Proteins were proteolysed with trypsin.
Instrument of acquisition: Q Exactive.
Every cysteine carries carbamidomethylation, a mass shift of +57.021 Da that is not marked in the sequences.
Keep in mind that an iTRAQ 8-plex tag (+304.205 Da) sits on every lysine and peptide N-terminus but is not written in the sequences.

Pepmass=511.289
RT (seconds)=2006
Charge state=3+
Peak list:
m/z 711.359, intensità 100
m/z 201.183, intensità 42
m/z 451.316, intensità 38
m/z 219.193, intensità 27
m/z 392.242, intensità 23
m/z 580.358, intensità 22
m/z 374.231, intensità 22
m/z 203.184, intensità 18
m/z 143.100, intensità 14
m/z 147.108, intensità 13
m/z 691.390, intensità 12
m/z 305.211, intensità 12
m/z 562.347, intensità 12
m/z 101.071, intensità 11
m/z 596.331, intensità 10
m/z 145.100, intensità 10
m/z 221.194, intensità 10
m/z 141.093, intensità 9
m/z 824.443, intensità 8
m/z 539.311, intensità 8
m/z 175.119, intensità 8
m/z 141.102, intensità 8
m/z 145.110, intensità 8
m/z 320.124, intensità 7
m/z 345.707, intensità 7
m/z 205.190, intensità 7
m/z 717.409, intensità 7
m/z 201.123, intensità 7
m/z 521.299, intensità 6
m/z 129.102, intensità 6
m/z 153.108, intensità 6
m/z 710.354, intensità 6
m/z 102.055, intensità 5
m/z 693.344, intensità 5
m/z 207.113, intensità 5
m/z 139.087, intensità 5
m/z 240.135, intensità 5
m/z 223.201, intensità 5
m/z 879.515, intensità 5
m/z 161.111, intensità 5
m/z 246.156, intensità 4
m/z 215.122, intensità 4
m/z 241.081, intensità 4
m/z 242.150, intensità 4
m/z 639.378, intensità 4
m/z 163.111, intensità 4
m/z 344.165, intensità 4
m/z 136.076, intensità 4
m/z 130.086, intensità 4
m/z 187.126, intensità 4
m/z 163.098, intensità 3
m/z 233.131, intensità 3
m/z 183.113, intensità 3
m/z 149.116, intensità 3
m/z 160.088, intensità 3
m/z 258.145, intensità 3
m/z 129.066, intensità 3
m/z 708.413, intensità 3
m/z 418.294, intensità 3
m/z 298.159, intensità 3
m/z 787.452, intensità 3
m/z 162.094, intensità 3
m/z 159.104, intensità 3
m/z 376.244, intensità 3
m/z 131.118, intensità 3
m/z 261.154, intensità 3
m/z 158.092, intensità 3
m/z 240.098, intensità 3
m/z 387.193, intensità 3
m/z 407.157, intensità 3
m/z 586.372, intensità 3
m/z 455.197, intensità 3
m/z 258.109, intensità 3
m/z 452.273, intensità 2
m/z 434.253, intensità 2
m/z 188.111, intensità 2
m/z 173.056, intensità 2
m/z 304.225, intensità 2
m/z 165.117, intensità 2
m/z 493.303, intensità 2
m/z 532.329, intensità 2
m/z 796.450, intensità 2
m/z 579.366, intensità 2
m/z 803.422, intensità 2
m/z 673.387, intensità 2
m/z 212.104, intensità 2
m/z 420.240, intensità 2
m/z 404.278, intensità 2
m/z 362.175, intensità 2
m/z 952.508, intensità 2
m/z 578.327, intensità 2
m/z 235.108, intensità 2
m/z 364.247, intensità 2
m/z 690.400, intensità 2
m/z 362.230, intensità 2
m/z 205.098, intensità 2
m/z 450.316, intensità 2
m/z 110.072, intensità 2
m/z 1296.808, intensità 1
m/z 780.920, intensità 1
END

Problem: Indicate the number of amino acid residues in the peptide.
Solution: 8 residues in total.

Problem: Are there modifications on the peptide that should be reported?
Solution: No modifications to list.

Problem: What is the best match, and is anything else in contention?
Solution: SFGDLQEK
Conf.: 99%

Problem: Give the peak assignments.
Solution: 101.07: Imm-Q | 102.06: Imm-E | 305.21: intact tag | 320.12: int(FGD) | 345.71: y3-H2O 2+ | 364.25: a1 | 392.24: b1 | 451.32: y1 | 521.30: b2-H2O | 539.31: b2 | 562.35: y2-H2O | 578.33: b3-H2O | 580.36: y2 | 596.33: b3 | 690.40: y3-H2O | 691.39: y3-NH3 | 693.34: b4-H2O | 708.41: y3 | 711.36: b4 | 796.45: a5 | 824.44: b5 | 952.51: b6

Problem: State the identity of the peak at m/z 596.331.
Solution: It is b3 at m/z 596.331: the first 3 residues (SFG), charge 1+.

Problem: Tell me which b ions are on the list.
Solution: b1, b2, b3, b4, b5 and b6.

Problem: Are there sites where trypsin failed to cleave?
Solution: No site was missed.

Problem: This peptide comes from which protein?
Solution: Collagen alpha-3(VI) chain (COL6A3, P12111), residues 407 to 414.